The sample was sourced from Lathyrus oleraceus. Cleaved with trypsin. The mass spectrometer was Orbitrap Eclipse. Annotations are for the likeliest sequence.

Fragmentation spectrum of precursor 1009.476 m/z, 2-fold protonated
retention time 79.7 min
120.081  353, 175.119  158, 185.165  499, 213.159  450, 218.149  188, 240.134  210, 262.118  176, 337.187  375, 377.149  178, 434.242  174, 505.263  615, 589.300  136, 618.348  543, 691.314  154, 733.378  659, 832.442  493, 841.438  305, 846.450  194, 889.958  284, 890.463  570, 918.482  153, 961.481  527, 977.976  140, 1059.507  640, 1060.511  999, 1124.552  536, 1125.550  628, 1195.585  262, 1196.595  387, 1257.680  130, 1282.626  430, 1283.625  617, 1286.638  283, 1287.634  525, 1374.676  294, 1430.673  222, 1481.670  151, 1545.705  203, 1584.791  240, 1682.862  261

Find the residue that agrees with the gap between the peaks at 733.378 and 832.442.
Observed 99.064, residue mass 99.068, matched to valine (V).

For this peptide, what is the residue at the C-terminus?
The residue is lysine (K).

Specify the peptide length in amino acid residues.
Number of residues: 18.

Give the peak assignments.
y2 (218.15) | y5 (505.26) | y6 (618.35) | y7 (733.38) | y8 (832.44) | y9 (961.48) | y10 (1124.55) | y11 (1195.59) | y12 (1282.63) | b2 (213.16) | b5 (589.30) | a2 (185.17) | internal-FND (377.15) | F immonium (120.08) | y10 iso1 (1125.55) | y11 iso1 (1196.60) | y12 iso1 (1283.63)

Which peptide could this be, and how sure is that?
#1 VLFNDM[Oxidation]SAYEVDLGTEAK, confident

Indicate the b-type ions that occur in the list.
b2 and b5.

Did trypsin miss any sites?
No missed cleavages.

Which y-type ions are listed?
y2, y5, y6, y7, y8, y9, y10, y11 and y12.